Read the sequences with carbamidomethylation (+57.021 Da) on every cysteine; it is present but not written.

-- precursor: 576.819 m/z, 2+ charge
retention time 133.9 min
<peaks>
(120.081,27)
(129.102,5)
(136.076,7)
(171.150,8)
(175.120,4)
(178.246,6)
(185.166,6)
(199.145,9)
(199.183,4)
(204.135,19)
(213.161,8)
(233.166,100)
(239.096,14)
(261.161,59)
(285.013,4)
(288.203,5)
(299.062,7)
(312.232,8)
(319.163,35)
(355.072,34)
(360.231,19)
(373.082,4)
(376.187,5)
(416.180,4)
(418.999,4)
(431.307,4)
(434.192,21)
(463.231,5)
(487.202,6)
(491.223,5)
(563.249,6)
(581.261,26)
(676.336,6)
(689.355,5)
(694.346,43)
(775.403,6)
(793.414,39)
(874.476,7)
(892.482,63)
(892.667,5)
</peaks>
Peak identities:
204.135	y2 +GK
319.163	y3 +N[Deamidated]
434.192	y4 +D
581.261	y5 +F
694.346	y6 +L
793.414	y7 +V
892.482	y8 +V
261.161	b2 +FI
360.231	b3 +V
129.102	y1-H2O
416.180	y4-H2O
563.249	y5-H2O
676.336	y6-H2O
775.403	y7-H2O
874.476	y8-H2O
233.166	a2
171.150	internal-VV-CO
185.166	internal-IV-CO
199.145	internal-VV
213.161	internal-IV
312.232	internal-IVV
376.187	internal-LFD
120.081	Imm-F
Proposed peptide: FIVVLFDN[Deamidated]GK
Estimated probability: 0.99
Elemental formula: C56H85N11O15; Explained intensity: 81%; Bonds covered: 7 of 9; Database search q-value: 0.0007; Measured neutral mass: 1151.623 Da; Order not shown by the fragments: F1-I2, G9-K10

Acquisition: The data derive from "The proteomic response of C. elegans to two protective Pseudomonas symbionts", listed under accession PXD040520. The origin of the sample is Caenorhabditis elegans. The study asks how two protective Pseudomonas isolates from the natural C. elegans microbiota change the host proteome. Wild-type worms were raised on peptone-free medium plates with lawns of P. lurida MYb11, P. fluorescens MYb115 or the control E. coli OP50, and were harvested as young adults, with four biological replicates per diet. Conditions of this sample: material: whole body; genotype: wild type; treatment: Escherichia coli OP50 (control); time: 12 h post L4 (young adult); medium: peptone-free medium plates. The protein sample was treated with trypsin for digestion. Mass spectrometer Orbitrap Fusion Lumos, fragmentation HCD.